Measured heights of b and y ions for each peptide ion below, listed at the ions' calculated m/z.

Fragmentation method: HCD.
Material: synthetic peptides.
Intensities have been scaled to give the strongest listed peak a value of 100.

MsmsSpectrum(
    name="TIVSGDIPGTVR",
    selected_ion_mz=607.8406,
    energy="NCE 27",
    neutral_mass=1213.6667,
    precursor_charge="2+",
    peak_mz=[175.119, 215.139, 314.207, 401.239, 432.257, 451.241, 500.775, 529.309, 573.288, 642.393, 686.372, 757.420, 814.442, 901.474, 1000.542],
    intensity=[2.00, 75.98, 15.00, 4.00, 2.00, 1.00, 8.00, 54.00, 5.00, 23.00, 2.00, 9.00, 38.99, 100.00, 99.02],
    annotation=["y1", "b2", "b3", "b4", "y4", "y9²⁺", "y10²⁺", "y5", "b6", "y6", "b7", "y7", "y8", "y9", "y10"]
)

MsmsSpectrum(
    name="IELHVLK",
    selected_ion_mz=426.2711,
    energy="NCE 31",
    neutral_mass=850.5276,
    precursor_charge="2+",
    peak_mz=[147.113, 243.134, 248.666, 260.197, 305.208, 356.218, 359.265, 369.729, 493.277, 496.324, 592.345, 609.408, 705.429, 738.451],
    intensity=[34.01, 52.00, 2.00, 15.00, 10.00, 5.00, 21.00, 6.00, 18.99, 37.01, 33.01, 85.99, 4.00, 100.00],
    annotation=["y1", "b2", "y4²⁺", "y2", "y5²⁺", "b3", "y3", "y6²⁺", "b4", "y4", "b5", "y5", "b6", "y6"]
)

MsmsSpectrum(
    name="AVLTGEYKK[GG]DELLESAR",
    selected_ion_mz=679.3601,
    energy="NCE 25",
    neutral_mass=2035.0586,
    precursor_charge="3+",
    peak_mz=[171.113, 175.119, 284.197, 333.188, 385.245, 462.231, 571.309, 575.315, 587.807, 610.320, 651.854, 674.841, 688.399, 731.383, 733.386, 734.372, 787.925, 797.907, 817.441, 826.418, 876.942, 932.468, 933.484, 1174.606],
    intensity=[29.00, 1.00, 11.00, 5.00, 6.00, 10.00, 2.00, 14.00, 1.00, 1.00, 6.00, 2.00, 7.00, 3.00, 13.00, 1.00, 2.00, 8.00, 5.00, 62.01, 100.00, 6.00, 93.99, 3.00],
    annotation=["b2", "y1", "b3", "y3", "b4", "y4", "b6", "y5", "y9²⁺", "b10²⁺", "y10²⁺", "b11²⁺", "y6", "b12²⁺", "y11²⁺", "b7", "b13²⁺", "y12²⁺", "y7", "y13²⁺", "y14²⁺", "y8", "y15²⁺", "y9"]
)

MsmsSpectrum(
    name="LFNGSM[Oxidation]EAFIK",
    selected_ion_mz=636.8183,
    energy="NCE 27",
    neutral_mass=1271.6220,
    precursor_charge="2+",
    peak_mz=[147.113, 260.197, 261.160, 375.203, 407.265, 432.224, 449.721, 478.302, 506.742, 580.276, 607.345, 754.380, 841.412, 866.371, 898.434, 1012.477, 1159.545],
    intensity=[29.00, 15.00, 49.00, 8.00, 10.00, 3.00, 4.00, 7.00, 23.00, 18.01, 7.00, 8.00, 14.00, 4.00, 41.99, 100.00, 10.00],
    annotation=["y1", "y2", "b2", "b3", "y3", "b4", "y8²⁺", "y4", "y9²⁺", "y10²⁺", "y5", "y6", "y7", "b8", "y8", "y9", "y10"]
)

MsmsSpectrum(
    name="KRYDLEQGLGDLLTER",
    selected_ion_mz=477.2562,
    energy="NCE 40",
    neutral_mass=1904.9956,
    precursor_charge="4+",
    peak_mz=[175.119, 259.650, 282.150, 285.203, 304.162, 338.692, 403.214, 405.209, 467.243, 495.754, 501.272, 518.293, 552.296, 563.294, 580.807, 631.377, 638.320, 676.378, 746.404, 803.426, 805.420, 933.479, 990.500, 1275.633],
    intensity=[42.99, 1.00, 4.00, 2.00, 15.00, 1.00, 4.00, 100.00, 3.00, 12.00, 6.00, 42.99, 4.00, 14.00, 2.00, 7.00, 15.00, 6.00, 2.00, 4.00, 12.00, 6.00, 9.00, 5.00],
    annotation=["y1", "y4²⁺", "b4²⁺", "b2", "y2", "b5²⁺", "b6²⁺", "y3", "b7²⁺", "b8²⁺", "b13³⁺", "y4", "b9²⁺", "b4", "b10²⁺", "y5", "b11²⁺", "b5", "y6", "y7", "b6", "b7", "b8", "b11"]
)

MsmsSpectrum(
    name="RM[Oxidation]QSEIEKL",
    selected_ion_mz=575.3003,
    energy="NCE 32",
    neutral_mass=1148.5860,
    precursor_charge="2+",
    peak_mz=[132.102, 260.197, 304.144, 324.642, 389.239, 432.202, 502.324, 509.753, 648.277, 761.361, 890.404, 1018.499],
    intensity=[3.30, 52.73, 1.10, 4.39, 8.79, 4.39, 3.30, 2.20, 71.44, 61.52, 100.00, 3.30],
    annotation=["y1", "y2", "b2", "b5²⁺", "y3", "b3", "y4", "b8²⁺", "b5", "b6", "b7", "b8"]
)

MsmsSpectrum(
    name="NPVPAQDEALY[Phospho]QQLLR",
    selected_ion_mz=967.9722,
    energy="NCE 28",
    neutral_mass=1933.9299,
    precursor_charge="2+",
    peak_mz=[175.119, 212.103, 288.203, 311.171, 401.287, 529.346, 607.320, 657.404, 722.347, 728.845, 812.890, 862.424, 900.434, 910.951, 1013.518, 1084.555, 1213.598, 1328.625, 1456.683, 1527.720, 1624.773, 1723.841],
    intensity=[7.00, 25.00, 4.00, 64.01, 2.00, 3.00, 2.00, 4.00, 2.00, 2.00, 83.98, 17.00, 11.00, 7.00, 9.00, 13.00, 9.00, 12.00, 2.00, 8.00, 100.00, 2.00],
    annotation=["y1", "b2", "y2", "b3", "y3", "y4", "b6", "y5", "b7", "y11²⁺", "y13²⁺", "y14²⁺", "y6", "y15²⁺", "y7", "y8", "y9", "y10", "y11", "y12", "y13", "y14"]
)

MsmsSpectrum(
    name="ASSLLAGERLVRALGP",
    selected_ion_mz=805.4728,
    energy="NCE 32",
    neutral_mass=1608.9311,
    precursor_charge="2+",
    peak_mz=[116.071, 173.092, 246.108, 359.193, 441.288, 472.277, 513.314, 534.320, 543.314, 569.838, 612.383, 626.380, 627.370, 662.888, 682.922, 719.430, 725.467, 726.438, 747.941, 881.568, 885.479, 998.563, 1097.631, 1138.669],
    intensity=[34.69, 100.00, 13.27, 43.87, 75.49, 29.59, 29.59, 16.32, 12.24, 8.16, 12.24, 11.22, 87.74, 29.59, 8.16, 39.79, 32.64, 16.32, 70.41, 17.35, 19.38, 12.24, 11.22, 10.21],
    annotation=["y1", "y2", "b3", "b4", "y8²⁺", "b5", "y5", "y10²⁺", "b6", "y11²⁺", "y6", "y12²⁺", "b12²⁺", "b13²⁺", "y13²⁺", "b14²⁺", "y7", "y14²⁺", "b15²⁺", "y8", "b9", "b10", "b11", "y11"]
)

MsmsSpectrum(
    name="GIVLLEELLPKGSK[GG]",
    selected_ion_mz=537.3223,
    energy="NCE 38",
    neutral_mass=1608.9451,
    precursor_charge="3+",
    peak_mz=[171.113, 261.156, 270.181, 315.682, 348.188, 372.224, 383.265, 405.209, 533.304, 630.357, 743.441, 754.435, 856.525, 985.568, 1114.610, 1227.694],
    intensity=[29.00, 7.00, 25.00, 2.00, 6.00, 1.00, 5.00, 12.00, 9.00, 100.00, 24.00, 1.00, 9.00, 10.00, 9.00, 3.00],
    annotation=["b2", "y1", "b3", "y5²⁺", "y2", "y6²⁺", "b4", "y3", "y4", "y5", "y6", "b7", "y7", "y8", "y9", "y10"]
)

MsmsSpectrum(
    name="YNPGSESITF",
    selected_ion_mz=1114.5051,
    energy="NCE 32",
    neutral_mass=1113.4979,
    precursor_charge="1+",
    peak_mz=[267.134, 278.114, 519.220, 648.262, 735.294, 837.399, 848.378],
    intensity=[10.00, 32.01, 11.00, 17.00, 15.00, 100.00, 14.00],
    annotation=["y2", "b2", "b5", "b6", "b7", "y8", "b8"]
)

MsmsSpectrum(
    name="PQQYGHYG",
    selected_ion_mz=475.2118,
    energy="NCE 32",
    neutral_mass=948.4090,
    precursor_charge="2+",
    peak_mz=[226.119, 239.103, 298.627, 354.177, 356.164, 376.162, 433.183, 517.241, 574.262, 596.246, 711.321, 724.305, 852.363],
    intensity=[100.00, 58.01, 5.00, 34.01, 64.01, 50.00, 39.99, 9.00, 24.00, 52.98, 43.99, 26.00, 18.99],
    annotation=["b2", "y2", "y5²⁺", "b3", "b6²⁺", "y3", "y4", "b4", "b5", "y5", "b6", "y6", "y7"]
)